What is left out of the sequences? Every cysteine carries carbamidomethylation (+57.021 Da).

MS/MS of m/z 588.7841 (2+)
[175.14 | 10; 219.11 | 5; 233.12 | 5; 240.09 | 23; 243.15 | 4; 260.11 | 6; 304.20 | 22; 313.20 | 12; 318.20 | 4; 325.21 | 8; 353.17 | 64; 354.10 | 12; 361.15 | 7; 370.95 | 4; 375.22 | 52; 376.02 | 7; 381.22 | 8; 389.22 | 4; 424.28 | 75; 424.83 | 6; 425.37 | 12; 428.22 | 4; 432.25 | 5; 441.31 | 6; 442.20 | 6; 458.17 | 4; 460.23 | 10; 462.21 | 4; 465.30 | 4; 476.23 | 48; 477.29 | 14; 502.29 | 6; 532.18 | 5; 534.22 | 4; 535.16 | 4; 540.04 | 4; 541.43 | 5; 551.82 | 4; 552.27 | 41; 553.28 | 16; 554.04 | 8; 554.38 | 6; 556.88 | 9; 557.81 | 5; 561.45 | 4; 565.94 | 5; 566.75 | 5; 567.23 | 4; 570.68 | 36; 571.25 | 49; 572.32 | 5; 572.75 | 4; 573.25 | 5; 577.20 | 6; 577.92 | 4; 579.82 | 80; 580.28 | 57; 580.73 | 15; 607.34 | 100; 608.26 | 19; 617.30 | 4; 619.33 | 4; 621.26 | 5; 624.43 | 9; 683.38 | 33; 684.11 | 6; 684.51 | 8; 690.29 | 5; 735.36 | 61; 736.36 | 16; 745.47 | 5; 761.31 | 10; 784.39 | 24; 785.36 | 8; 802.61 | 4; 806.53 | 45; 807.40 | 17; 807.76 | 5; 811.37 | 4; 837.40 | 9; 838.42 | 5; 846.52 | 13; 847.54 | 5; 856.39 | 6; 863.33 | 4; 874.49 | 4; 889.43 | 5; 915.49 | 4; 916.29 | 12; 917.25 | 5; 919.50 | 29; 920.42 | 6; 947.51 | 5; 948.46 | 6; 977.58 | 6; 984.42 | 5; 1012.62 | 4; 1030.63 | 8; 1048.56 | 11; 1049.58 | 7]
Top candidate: EQLAQMTAER (confidence 99%)
Mods: none
Monoisotopic mass: 1175.5605 Da
Explained intensity: 58%
Backbone bonds with an ion: 8 of 9
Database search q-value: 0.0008
Organism: Prymnesium parvum
Order not fixed by the main ion series: E1-Q2
Ions assigned: y1 (175.14); y2 (304.20); y3 (375.22); y4 (476.23); y5 (607.34); y6 (735.36); y7 (806.53); y8 (919.50); y8^2+ (460.23); b4 (442.20); b2-H2O (240.09); b3-H2O (353.17); b4-H2O (424.28); b5-H2O (552.27); b6-H2O (683.38); b7-H2O (784.39); b8-NH3 (856.39); b9-H2O (984.42); prec-H2O^2+ (579.82); b3-H2O isotope (354.10); y4 isotope (477.29); y5 isotope (608.26); y6 isotope (736.36); y7 isotope (807.40); y8 isotope (920.42)

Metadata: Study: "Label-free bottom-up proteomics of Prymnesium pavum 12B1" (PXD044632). Sample: Prymnesium parvum. Recorded for this sample: strain: 12B1; material: lyophilized cell pellet; extract: tryptic peptides (urea/SDS lysate). Enzyme: trypsin. Fragmentation: CID; instrument: Orbitrap Fusion. MS2 resolution: low (0.5 m/z tolerance).